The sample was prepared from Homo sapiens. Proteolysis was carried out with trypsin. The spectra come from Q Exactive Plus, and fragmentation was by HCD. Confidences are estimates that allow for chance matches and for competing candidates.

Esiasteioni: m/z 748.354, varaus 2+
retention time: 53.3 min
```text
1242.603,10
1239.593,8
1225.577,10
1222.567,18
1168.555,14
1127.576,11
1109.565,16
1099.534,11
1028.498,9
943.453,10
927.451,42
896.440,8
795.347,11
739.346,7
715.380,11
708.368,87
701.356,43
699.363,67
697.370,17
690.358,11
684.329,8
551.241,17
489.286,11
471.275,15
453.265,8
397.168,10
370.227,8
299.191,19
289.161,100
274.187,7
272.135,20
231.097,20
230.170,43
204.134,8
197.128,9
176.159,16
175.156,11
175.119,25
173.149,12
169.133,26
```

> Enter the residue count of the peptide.
The peptide has 11 residues.

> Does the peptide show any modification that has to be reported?
Yes. To report: a TMT 6/10/11-plex tag on the N-terminus and phosphorylation on S1.

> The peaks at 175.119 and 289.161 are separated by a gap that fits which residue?
The observed gap, 114.042, agrees with the residue mass of asparagine (N), 114.043.

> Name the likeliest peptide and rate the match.
1) [TMT6plex]-S[Phospho]ATPEPVTDNR - almost certain

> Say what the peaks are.
169.133 [internal PV-CO], 175.119 [y(1)], 197.128 [internal PV], 230.170 [whole tag], 272.135 [y(2)-NH3], 289.161 [y(2)], 370.227 [b(2)-H3PO4], 397.168 [b(1)], 471.275 [b(3)-H3PO4], 551.241 [b(3)-H2O], 684.329 [y(6)-NH3], 697.370 [b(5)-H3PO4], 699.363 [prec-H3PO4²⁺], 701.356 [y(6)], 739.346 [prec-H2O²⁺], 795.347 [b(5)], 927.451 [y(8)], 1028.498 [y(9)], 1099.534 [y(10)], 1109.565 [b(9)-H3PO4]

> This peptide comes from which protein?
Regulation of nuclear pre-mRNA domain-containing protein 2 (RPRD2, Q5VT52), residues 356 to 366.

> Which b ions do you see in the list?
b1 and b5.

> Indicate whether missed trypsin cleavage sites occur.
No, none.

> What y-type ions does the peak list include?
y1, y2, y6, y8, y9 and y10.